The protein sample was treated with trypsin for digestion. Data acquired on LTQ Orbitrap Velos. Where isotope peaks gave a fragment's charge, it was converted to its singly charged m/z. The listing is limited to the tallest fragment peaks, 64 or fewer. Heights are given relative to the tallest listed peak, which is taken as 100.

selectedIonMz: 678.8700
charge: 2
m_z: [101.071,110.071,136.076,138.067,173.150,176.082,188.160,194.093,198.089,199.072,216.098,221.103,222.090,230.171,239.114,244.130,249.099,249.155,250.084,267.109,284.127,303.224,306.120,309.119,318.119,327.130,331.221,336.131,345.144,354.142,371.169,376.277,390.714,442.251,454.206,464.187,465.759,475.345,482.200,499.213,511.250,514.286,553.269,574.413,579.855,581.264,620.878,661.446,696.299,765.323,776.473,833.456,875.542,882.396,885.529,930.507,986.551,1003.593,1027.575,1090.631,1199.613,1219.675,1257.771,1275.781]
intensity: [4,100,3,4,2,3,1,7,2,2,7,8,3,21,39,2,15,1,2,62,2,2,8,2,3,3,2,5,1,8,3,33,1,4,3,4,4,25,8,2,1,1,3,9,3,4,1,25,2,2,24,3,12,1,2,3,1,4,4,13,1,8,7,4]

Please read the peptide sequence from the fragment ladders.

Charge 2+ and m/z 678.8700 put the neutral mass of the precursor at 1355.725 Da.

Stepping through the y ions from the C-terminus, beginning from water plus a proton (19.018):
y1 376.277: +357.259 = K(+229.16)
y2 475.345: +99.068 = V
y3 574.413: +99.068 = V
y4 661.446: +87.033 = S
y5 776.473: +115.027 = D
y6 875.542: +99.069 = V
y7 1003.593: +128.051 = Q
y8 1090.631: +87.038 = S
y9 1219.675: +129.044 = E
The gap from the last y ion to the whole peptide (MH+) is 137.06, which corresponds to H

b ions: N-terminus first, starting mass one proton (1.007):
b2 267.109: +266.102 = tentatively E + H, order unknown
b3 354.142: +87.033 = S
b4 482.200: +128.058 = Q
b5 581.264: +99.064 = V
b6 696.299: +115.035 = D
b(n) 882.396: +186.097 = tentatively W, or S + V, order unknown
Going from the last b ion to the whole peptide (MH+ minus water): 456.33 = tentatively K(+229.16) + V, order unknown

Result: HESQVDSVVK[TMT6plex], 1355.725 Da (calculated).

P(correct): 99%
Annotation: {"Imm-H": 110.071, "b2": 267.109, "a2": 239.114, "y1": 376.277, "y2": 475.345, "y4": 661.446, "y5": 776.473, "tag ion": 230.171, "b2-H2O": 249.099, "y8": 1090.631, "y6": 875.542, "y3": 574.413, "b3": 354.142, "b4": 482.200, "y9": 1219.675, "internal SQ": 216.098, "b3-H2O": 336.131, "Imm-Q": 101.071, "b4-H2O": 464.187, "b5": 581.264, "y7": 1003.593, "a4": 454.206, "internal ESQ-H2O": 327.130, "b6": 696.299, "b7-H2O": 765.323, "internal SQ-H2O": 198.089, "internal ESQ": 345.144, "b8": 882.396}